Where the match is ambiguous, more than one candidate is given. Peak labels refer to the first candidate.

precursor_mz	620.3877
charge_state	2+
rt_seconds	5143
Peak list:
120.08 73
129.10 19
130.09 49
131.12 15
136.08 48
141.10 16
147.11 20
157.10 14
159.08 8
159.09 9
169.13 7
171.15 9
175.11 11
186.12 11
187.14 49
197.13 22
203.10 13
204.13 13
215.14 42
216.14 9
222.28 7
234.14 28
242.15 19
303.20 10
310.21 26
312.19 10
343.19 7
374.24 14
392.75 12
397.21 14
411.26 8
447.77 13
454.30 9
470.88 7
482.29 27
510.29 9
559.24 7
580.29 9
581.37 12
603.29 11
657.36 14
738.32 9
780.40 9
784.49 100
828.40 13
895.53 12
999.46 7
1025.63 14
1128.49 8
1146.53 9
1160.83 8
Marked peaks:
784.49,y8
187.14,a2
130.09,y1-17
215.14,b2
482.29,int(PTLVA)
310.21,b3-18
197.13,b2-18
147.11,y1
242.15,int(LQ)
129.10,y1-18
157.10,int(VG)
374.24,y4
1025.63,y10
447.77,y9-18^2
204.13,y2
895.53,y9-17
392.75,y8^2
186.12,y2-18
312.19,int(PTL)
303.20,y3
Best match: LTLQPTLVAVGK (very strong, 99%)
Modifications: none; Formula: C57H102N14O16; Theoretical neutral mass: 1238.7598 Da; Intensity explained: 54%; Backbone bonds with an ion: 6 of 11; Source protein: Intercellular adhesion molecule 2 (ICAM2, P13598); Location: 117-128; Protein's organism: Homo sapiens; Measured neutral mass: 1238.761 Da; Residues the ladder does not order: L1-T2, L3-Q4, P5-V8

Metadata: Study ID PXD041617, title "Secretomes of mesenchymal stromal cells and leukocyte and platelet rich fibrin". Sample species: Homo sapiens. The sample: material: L-PRF conditioned medium; extract: conditioned medium, 3 kDa ultrafiltration. Cleavage enzyme: trypsin. The peptide ions were fragmented by HCD; the mass spectrometer was LTQ Orbitrap Elite.